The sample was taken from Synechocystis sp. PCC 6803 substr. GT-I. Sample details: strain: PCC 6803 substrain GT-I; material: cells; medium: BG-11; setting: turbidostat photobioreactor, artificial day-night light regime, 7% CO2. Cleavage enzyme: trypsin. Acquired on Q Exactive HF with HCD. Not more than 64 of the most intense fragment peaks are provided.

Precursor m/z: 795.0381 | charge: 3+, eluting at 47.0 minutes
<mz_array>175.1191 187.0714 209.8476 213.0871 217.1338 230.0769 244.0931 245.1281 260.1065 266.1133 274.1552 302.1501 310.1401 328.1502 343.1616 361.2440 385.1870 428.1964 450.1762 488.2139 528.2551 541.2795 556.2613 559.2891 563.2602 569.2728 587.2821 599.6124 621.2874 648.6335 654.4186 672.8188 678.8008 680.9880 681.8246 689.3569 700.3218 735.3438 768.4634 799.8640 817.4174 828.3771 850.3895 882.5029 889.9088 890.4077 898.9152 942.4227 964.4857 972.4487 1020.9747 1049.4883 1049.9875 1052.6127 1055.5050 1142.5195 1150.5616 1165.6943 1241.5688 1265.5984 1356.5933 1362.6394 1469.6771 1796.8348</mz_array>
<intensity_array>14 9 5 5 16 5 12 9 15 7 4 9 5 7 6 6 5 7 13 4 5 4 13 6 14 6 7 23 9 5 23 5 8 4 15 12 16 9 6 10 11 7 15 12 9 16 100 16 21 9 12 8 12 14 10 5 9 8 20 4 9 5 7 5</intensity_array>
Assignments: [(175.12, "y1"), (450.18, "y3"), (563.26, "y4"), (700.32, "y5"), (828.38, "y6"), (942.42, "y7"), (1055.51, "y8"), (528.26, "y8++"), (1241.57, "y10"), (621.29, "y10++"), (1356.59, "y11"), (678.80, "y11++"), (1469.68, "y12"), (735.34, "y12++"), (799.86, "y13++"), (850.39, "y14++"), (1796.83, "y15"), (898.92, "y15++"), (972.45, "y16++"), (1020.97, "y17++"), (1049.49, "y18++"), (343.16, "b4"), (587.28, "b6"), (889.91, "y15-H2O++"), (890.41, "y15-NH3++"), (569.27, "b6-H2O"), (559.29, "a6"), (187.07, "internal GE"), (217.13, "internal PF-CO"), (244.09, "internal GEG"), (245.13, "internal PF"), (302.15, "internal GPF"), (310.14, "internal PTE-H2O"), (328.15, "internal PTE"), (556.26, "internal PTELD"), (1049.99, "y18++ 13C")]
Top candidate: VGEGPFPTELDGELNQHLC[+57.0215]DR 99%
Theoretical neutral mass: 2382.0910 Da
Bond coverage: 16 of 20
Species: Synechocystis sp.
Precursor neutral mass: 2382.092 Da